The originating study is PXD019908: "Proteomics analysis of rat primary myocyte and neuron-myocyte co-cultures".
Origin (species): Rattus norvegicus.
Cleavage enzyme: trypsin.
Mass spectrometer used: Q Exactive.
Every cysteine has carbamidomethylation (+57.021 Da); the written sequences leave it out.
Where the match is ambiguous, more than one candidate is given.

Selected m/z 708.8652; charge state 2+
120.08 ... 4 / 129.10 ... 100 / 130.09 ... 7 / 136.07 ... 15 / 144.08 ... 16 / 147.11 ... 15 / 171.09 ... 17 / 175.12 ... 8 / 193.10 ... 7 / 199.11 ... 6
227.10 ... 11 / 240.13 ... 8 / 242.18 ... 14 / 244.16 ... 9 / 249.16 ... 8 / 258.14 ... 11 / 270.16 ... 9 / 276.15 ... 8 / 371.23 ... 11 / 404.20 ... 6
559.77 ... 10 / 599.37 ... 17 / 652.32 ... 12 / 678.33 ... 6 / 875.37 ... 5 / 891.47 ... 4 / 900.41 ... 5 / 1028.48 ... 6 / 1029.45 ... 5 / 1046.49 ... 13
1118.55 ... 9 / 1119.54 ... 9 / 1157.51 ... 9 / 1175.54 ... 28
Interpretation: KIERFEFYER
How sure: good, 90%
Chemical formula: C66H97N17O18; Calculated monoisotopic mass: 1415.7197 Da; Precursor error: -2.8 ppm; Neutral mass: 1415.716 Da
Matched peaks: imm F at 120.08 | imm Y at 136.07 | y1+ at 175.12 | b2+ at 242.18 | b3+ at 371.23 | y7-H2O+ at 1028.48 | y7+ at 1046.49 | y8+ at 1175.54